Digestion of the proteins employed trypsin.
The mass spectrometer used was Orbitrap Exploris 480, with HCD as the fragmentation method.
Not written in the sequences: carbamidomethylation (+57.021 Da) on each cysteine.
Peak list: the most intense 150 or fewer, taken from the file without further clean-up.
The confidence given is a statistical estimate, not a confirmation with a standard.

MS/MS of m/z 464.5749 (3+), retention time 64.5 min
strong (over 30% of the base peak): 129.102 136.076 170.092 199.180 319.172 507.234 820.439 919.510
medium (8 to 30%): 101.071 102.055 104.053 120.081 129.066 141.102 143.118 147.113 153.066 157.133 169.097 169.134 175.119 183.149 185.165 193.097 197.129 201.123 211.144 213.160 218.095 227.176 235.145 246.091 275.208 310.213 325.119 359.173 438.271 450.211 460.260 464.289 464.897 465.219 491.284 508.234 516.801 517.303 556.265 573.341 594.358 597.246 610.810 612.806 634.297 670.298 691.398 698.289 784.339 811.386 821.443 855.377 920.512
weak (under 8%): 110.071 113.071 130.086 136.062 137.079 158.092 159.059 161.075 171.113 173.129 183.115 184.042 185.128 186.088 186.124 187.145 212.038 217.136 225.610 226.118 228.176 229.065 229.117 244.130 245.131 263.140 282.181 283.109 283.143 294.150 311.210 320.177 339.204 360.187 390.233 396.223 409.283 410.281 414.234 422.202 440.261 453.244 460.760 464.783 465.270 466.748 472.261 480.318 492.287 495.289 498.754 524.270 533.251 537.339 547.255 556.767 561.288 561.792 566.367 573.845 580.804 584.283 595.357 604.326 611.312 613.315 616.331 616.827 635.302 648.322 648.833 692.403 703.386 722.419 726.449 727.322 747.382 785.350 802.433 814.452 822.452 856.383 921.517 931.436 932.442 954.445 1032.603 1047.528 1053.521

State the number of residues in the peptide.
15 amino acid residues.

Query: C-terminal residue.
Arginine (R)

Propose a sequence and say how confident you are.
{"GAPIVVAGGYGMGSR": 0.99}

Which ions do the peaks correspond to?
imm(Y) 136.076; y5 507.234; y3 319.172; imm(M) 104.053; internal-PIV 310.213; b2 129.066; a2 101.071; y1 175.119; y8 784.339; y4 450.211; y9 855.377; y5 isotope 508.234; b5 438.271; y6 670.298; imm(Y) isotope 137.079; y9 isotope 856.383; b3 226.118; internal-PIVV 409.283; y11 1053.521; b4 339.204; y10 954.445; b6 537.339; y7 727.322; y1-NH3 158.092; a4 311.210; y3 isotope 320.177; internal-PIVVA 480.318; internal-AGG 186.088; b9 722.419; y4 2+ 225.610; internal-API 282.181
Looks chimeric with: NMLIVESLTDKK (3+), giving y1 147.113; b2 246.091; y2 275.208; b3 359.173; y3 390.233; b4 472.261; y4 491.284; y6 691.398; y7 820.439; y8 919.510